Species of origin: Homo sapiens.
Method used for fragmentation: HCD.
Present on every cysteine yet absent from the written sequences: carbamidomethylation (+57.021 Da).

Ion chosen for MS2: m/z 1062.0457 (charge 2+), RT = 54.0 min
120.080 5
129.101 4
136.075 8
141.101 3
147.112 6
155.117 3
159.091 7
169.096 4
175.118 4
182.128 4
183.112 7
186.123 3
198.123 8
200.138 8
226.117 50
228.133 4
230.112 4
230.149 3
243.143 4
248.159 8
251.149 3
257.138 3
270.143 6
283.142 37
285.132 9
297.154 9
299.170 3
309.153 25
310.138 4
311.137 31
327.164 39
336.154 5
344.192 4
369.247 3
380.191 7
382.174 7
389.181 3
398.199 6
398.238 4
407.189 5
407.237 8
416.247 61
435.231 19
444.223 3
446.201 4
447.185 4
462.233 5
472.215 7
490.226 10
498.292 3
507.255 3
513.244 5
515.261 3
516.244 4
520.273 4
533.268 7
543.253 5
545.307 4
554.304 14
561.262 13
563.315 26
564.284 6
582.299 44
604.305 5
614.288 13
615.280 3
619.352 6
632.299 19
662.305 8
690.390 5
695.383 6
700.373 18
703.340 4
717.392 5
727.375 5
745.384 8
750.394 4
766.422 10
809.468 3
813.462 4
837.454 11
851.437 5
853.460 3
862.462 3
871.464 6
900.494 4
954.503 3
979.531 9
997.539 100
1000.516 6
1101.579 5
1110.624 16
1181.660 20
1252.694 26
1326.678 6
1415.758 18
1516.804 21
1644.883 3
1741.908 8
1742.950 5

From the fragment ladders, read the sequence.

The precursor at m/z 1062.0457 with charge 2+ has a neutral mass of 2122.077 Da.

y series, C-terminal end first, starting from the mass of water plus a proton (19.018):
y1 147.112: +128.094 = K
y2 248.159: +101.047 = T
y4 416.247: +168.088 = perhaps A + P (order unknown)
y5 563.315: +147.068 = F
y6 700.373: +137.058 = H
y7 813.462: +113.089 = L/I
y8 900.494: +87.032 = S
y9 997.539: +97.045 = P
y10 1110.624: +113.085 = L/I
y11 1181.660: +71.036 = A
y12 1252.694: +71.034 = A
y13 1415.758: +163.064 = Y
y14 1516.804: +101.046 = T
y16 1741.908: +225.104 = perhaps P + Q (order unknown)
Going from the last y ion to the whole peptide (MH+): 381.18 = an unread stretch

b series, N-terminal residue first, counted from a proton (1.007):
b2 311.137: +310.130 = perhaps F + Y (order unknown)
b3 382.174: +71.037 = A

Putting the steps together: <310.130>A<225.104>TYAALPSLHF<168.088>TK. This is not a full sequence. L is written for L/I.

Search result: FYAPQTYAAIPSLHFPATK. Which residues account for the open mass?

FY weighs 310.132, for the gap of 310.130.
PQ weighs 225.111, for the gap of 225.104.
PA weighs 168.090, for the gap of 168.088.
The peptide's calculated mass is 2122.089 Da.

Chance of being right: 99%
Fragment matches:
* 997.539 = y9
* 416.247 = y4
* 226.117 = PQ internal
* 582.299 = PSLHF internal
* 327.164 = PQT internal
* 283.142 = a2
* 311.137 = b2
* 1252.694 = y12
* 563.315 = y5
* 309.153 = PQT-H2O internal
* 1516.804 = y14
* 1181.660 = y11
* 632.299 = PQTYAA internal
* 435.231 = PSLH internal
* 1415.758 = y13
* 700.373 = y6
* 1110.624 = y10
* 561.262 = PQTYA internal
* 490.226 = PQTY internal
* 979.531 = y9-H2O
* 285.132 = HF internal
* 297.154 = APQ internal
* 198.123 = PQ-CO internal
* 136.075 = imm(Y)
* 1741.908 = y16
* 248.159 = y2
* 382.174 = b3
* 871.464 = y16(2+)
* 147.112 = y1
* 270.143 = PAT internal
* 398.199 = APQT internal
* 407.189 = TYAA internal
* 120.080 = imm(F)
* 336.154 = TYA internal
* 398.238 = y4-H2O
* 545.307 = y5-H2O
* 750.394 = y14-NH3(2+)
* 813.462 = y7
* 900.494 = y8
* 230.112 = QT internal
* 129.101 = y1-H2O
* 169.096 = AP internal
* 257.138 = HF-CO internal
* 141.101 = AP-CO internal
* 230.149 = y2-H2O
* 251.149 = LH internal
* 862.462 = y16-H2O(2+)